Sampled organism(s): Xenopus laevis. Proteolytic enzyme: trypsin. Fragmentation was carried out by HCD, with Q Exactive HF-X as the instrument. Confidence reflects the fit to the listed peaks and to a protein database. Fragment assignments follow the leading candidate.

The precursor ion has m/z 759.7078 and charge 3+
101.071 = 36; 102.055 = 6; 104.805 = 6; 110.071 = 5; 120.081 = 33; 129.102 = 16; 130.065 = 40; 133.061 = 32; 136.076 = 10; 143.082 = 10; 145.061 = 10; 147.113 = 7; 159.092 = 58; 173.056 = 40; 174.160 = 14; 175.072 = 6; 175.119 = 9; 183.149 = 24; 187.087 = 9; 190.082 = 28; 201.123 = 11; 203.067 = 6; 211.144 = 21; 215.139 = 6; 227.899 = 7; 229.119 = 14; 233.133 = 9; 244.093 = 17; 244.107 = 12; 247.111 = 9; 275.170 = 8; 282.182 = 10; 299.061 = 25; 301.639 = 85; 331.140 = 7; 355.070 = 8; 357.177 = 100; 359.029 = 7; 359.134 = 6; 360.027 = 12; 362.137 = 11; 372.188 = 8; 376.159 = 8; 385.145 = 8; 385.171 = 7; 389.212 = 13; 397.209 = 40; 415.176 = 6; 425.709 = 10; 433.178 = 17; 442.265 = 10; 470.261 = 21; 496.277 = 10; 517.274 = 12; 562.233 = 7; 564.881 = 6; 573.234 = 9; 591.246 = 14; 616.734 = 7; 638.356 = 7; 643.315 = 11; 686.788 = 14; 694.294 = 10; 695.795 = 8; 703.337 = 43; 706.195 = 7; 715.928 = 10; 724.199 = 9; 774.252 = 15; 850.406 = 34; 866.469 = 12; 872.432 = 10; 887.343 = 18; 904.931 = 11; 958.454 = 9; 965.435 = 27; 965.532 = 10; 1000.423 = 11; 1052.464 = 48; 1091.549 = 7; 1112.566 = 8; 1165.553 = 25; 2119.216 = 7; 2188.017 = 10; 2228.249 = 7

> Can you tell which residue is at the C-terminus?
Lysine, symbol K.

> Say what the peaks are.
357.177 (b_3+) | 1052.464 (y_9+) | 703.337 (y_6+) | 397.209 (int PIAD) | 101.071 (Imm-Q) | 850.406 (y_7+) | 120.081 (Imm-F) | 965.435 (y_8+) | 1165.553 (y_10+) | 470.261 (b_4+) | 433.178 (int ADVM[Oxidation]) | 129.102 (y_1-H2O+) | 229.119 (b_2+) | 389.212 (y_3+) | 866.469 (b_8+) | 517.274 (y_4+) | 201.123 (a_2+) | 643.315 (int PIADVM[Oxidation]) | 362.137 (int DVM[Oxidation]) | 442.265 (a_4+) | 496.277 (int PIADV) | 282.182 (int PIA) | 965.532 (b_9+) | 425.709 (y_7++) | 1112.566 (b_10+) | 275.170 (y_2+) | 372.188 (y_3-NH3+) | 147.113 (y_1+) | 102.055 (Imm-E)

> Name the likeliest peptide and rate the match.
* IDQLPIADVM[Oxidation]ISDFGEQNQK	99%

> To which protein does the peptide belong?
Collagen alpha-1(XI) chain isoform X1 (col11a1.S, A0A8J1KJI0), residues 1834 to 1853; it is shared, with other genes numbering 1.

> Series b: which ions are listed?
b2, b3, b4, b8, b9 and b10.

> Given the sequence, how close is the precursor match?
The theoretical m/z is 759.7071, which gives an error of +0.9 ppm.

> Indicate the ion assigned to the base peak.
The signal at m/z 357.177 corresponds to b_3+, namely the first 3 residues (IDQ), charge 1+.